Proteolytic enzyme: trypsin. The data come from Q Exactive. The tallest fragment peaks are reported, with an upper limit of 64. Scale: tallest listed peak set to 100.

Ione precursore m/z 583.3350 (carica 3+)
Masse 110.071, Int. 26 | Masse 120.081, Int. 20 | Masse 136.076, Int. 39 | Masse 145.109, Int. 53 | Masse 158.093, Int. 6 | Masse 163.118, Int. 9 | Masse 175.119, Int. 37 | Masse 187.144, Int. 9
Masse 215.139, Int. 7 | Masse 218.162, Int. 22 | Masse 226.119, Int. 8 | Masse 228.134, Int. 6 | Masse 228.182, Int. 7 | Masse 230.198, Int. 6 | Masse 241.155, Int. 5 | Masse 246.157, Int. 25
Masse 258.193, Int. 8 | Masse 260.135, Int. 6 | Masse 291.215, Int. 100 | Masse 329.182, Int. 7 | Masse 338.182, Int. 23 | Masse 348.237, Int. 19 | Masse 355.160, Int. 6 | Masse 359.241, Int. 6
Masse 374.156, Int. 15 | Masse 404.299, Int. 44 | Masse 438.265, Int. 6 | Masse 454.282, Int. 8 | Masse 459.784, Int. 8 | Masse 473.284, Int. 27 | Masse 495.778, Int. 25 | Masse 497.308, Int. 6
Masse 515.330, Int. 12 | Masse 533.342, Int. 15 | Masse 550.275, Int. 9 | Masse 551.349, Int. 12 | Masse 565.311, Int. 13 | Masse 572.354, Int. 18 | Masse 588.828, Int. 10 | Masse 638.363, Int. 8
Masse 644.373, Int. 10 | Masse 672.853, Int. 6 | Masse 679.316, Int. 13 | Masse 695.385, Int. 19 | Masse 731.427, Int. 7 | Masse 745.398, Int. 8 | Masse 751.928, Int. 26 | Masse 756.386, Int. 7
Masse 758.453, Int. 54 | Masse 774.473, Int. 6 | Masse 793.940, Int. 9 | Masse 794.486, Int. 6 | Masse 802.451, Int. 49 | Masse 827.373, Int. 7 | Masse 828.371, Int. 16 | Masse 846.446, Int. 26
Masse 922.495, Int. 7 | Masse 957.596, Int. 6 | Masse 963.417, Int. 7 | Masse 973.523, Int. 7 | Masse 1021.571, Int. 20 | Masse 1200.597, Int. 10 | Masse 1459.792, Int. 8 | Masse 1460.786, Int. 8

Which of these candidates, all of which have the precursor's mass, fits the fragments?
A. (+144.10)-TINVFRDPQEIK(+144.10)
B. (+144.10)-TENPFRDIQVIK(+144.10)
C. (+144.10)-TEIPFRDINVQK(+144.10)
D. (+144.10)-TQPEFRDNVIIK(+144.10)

A, which is (+144.10)-TINVFRDPQEIK(+144.10). b and y ions matched in the spectrum: 15 for A, 5 for B, 3 for C and 5 for D.

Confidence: firm, 99%
Ion assignments: y1 = 291.22 | y5 = 758.45 | tag ion = 145.11 | y2 = 404.30 | b3 = 473.28 | y11^2+ = 751.93 | b1 = 246.16 | b7^2+ = 495.78 | a1 = 218.16 | F immonium = 120.08 | y10^2+ = 695.39 | b4 = 572.35 | y3 = 533.34 | y3-H2O = 515.33 | y4-NH3 = 644.37 | y8^2+ = 588.83 | internal PQ = 226.12 | y9^2+ = 638.36 | b7-NH3 = 973.52 | b10^2+ = 672.85 | internal PQE = 355.16 | internal IN = 228.13 | b2 = 359.24 | b6^2+ = 438.27